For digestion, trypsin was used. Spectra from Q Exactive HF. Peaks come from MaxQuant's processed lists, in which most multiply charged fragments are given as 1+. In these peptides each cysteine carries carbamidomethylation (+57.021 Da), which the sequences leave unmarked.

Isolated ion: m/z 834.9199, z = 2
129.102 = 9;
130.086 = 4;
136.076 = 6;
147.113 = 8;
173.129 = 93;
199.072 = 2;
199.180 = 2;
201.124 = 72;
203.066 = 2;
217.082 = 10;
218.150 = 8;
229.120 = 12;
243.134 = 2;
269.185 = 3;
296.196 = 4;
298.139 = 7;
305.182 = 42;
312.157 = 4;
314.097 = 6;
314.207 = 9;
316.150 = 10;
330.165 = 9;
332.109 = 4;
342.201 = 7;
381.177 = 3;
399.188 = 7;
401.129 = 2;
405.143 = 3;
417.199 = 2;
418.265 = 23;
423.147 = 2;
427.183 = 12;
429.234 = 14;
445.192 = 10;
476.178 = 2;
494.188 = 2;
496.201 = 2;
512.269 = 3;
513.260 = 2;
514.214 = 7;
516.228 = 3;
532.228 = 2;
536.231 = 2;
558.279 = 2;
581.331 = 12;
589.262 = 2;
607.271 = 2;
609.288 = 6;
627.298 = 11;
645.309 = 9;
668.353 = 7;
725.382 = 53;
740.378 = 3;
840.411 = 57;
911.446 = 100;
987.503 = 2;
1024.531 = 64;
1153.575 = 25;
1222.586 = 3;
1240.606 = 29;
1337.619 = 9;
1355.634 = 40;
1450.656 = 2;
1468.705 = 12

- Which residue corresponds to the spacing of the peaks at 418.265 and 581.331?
  The gap is 163.066, which matches tyrosine (Y), residue mass 163.063.

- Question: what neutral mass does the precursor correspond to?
  1667.825 Da, from (m/z − 1.00728) × 2.

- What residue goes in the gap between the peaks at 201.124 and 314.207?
  The residue mass of leucine or isoleucine (L/I) is 113.084, which matches the gap of 113.083.

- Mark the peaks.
  129.102	y1-H2O
130.086	y1-NH3
136.076	immonium Y
147.113	y1
173.129	a2
199.072	int SE-H2O
201.124	b2
203.066	int DS
217.082	int SE
218.150	y2
229.120	int LD
243.134	int EL
296.196	b3-H2O
298.139	int LDS-H2O
305.182	y3
312.157	int SEL-H2O
314.097	int DSE-H2O
314.207	b3
316.150	int LDS
330.165	int SEL
332.109	int DSE
342.201	int LLD
418.265	y4
429.234	b4
445.192	int LDSE
581.331	y5
627.298	b6-H2O
645.309	b6
725.382	y7
740.378	b7-H2O
840.411	y8
911.446	y9
1024.531	y10
1153.575	y11
1222.586	y12-H2O
1240.606	y12
1337.619	y13-H2O
1355.634	y13
1468.705	y14

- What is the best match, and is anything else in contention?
  - SLLDSELADGSYISAK, secure

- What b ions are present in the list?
  b2, b3, b4 and b6.

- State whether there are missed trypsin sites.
  None were missed.

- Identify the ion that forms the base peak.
  Ion y9 is the peak at m/z 911.446: the last 9 residues (ADGSYISAK), charge 1+.